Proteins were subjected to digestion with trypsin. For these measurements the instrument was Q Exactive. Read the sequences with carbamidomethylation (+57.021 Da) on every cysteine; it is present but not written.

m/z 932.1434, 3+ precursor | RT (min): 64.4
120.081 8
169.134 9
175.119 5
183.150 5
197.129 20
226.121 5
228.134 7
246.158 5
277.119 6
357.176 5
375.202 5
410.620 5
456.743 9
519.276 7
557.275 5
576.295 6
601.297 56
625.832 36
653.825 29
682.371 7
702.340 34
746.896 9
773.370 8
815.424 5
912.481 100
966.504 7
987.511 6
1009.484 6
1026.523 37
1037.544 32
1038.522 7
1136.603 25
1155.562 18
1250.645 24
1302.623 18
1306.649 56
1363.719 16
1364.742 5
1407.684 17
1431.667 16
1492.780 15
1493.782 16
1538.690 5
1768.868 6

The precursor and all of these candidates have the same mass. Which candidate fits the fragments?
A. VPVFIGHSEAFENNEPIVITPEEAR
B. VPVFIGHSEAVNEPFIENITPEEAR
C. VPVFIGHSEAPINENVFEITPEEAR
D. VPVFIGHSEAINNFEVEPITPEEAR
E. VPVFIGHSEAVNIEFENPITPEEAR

VPVFIGHSEAVNIEFENPITPEEAR, labeled E.

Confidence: 0.99
Assignments:
* 120.081 = imm. F
* 169.134 = a2
* 175.119 = y1
* 197.129 = b2
* 228.134 = internal NI
* 246.158 = y2
* 277.119 = internal EF
* 357.176 = internal NIE
* 375.202 = y3
* 456.743 = y8++
* 519.276 = b10++
* 601.297 = y5
* 625.832 = b12++
* 682.371 = b13++
* 702.340 = y6
* 746.896 = b14++
* 815.424 = y7
* 912.481 = y8
* 966.504 = b9
* 1009.484 = y9-NH3
* 1026.523 = y9
* 1037.544 = b10
* 1038.522 = b19-NH3++
* 1136.603 = b11
* 1155.562 = y10
* 1250.645 = b12
* 1302.623 = y11
* 1363.719 = b13
* 1431.667 = y12
* 1492.780 = b14
* 1493.782 = b14 M+1
* 1768.868 = b16